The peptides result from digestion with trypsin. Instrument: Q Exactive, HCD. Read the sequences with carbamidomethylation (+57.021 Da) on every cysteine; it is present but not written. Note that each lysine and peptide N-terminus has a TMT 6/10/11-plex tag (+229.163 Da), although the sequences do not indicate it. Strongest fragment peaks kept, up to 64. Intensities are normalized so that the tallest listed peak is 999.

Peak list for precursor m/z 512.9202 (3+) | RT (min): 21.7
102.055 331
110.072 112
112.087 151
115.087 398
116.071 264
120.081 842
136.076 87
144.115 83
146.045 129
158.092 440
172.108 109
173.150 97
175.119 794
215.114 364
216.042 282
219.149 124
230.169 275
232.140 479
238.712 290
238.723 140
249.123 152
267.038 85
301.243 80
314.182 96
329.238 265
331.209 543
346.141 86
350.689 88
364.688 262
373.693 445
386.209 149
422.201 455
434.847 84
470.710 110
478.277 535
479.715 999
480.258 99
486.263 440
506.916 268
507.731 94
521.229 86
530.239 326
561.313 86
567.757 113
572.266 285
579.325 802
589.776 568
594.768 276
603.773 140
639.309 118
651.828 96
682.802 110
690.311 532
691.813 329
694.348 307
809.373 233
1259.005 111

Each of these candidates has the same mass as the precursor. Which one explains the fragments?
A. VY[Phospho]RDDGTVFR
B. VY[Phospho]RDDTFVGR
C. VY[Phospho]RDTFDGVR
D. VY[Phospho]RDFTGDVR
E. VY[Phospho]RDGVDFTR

B, namely VY[Phospho]RDDTFVGR.

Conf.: 0.99
Annotated peaks: imm(R-NH3) (112.087) | imm(F) (120.081) | imm(Y) (136.076) | y(1)-NH3 (158.092) | y(1) (175.119) | y(2)-NH3 (215.114) | imm(Y(ph)) (216.042) | cleaved tag (230.169) | y(2) (232.140) | int. TF (249.123) | a(1) (301.243) | y(3)-NH3 (314.182) | b(1) (329.238) | y(3) (331.209) | b(3)^2 (364.688) | b(4)^2 (422.201) | b(5)-H2O^2 (470.710) | y(4) (478.277) | b(5)^2 (479.715) | precursor-H3PO4^3 (480.258) | precursor-H2O^3 (506.916) | b(6)-H2O^2 (521.229) | b(6)^2 (530.239) | y(5)-H2O (561.313) | b(2) (572.266) | y(5) (579.325) | b(7)-H2O^2 (594.768) | b(7)^2 (603.773) | y(6) (694.348) | y(7) (809.373)